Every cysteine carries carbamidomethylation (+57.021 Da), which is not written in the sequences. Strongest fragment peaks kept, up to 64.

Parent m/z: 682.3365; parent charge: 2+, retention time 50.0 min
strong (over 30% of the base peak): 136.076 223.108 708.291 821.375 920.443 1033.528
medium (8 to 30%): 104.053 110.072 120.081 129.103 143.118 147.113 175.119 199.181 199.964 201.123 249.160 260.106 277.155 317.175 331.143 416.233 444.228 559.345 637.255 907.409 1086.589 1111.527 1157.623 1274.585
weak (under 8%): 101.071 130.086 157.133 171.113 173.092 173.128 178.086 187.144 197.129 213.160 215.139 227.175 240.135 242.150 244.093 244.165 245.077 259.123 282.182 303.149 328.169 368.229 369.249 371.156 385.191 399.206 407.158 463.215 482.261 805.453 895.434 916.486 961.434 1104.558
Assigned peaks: a2 at 101.071, imm. M at 104.053, y1 at 175.119, int. LV at 213.160, b3 at 260.106, a4 at 303.149, b4 at 331.143, a5 at 416.233, b5 at 444.228, y5 at 637.255, y6 at 708.291, y7 at 821.375, y8 at 920.443, y9 at 1033.528, y10 at 1104.558
ID: AGMALVIAACCAR
How sure: near certain, 99%
Theoretical neutral mass: 1362.6570 Da
Error: +1.0 ppm
Cleavages seen: 7 of 12
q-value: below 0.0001
Precursor neutral mass: 1362.658 Da

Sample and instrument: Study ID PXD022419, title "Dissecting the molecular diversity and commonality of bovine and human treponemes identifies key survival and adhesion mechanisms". Protein digestion was performed with trypsin. Acquisition was done on Q Exactive.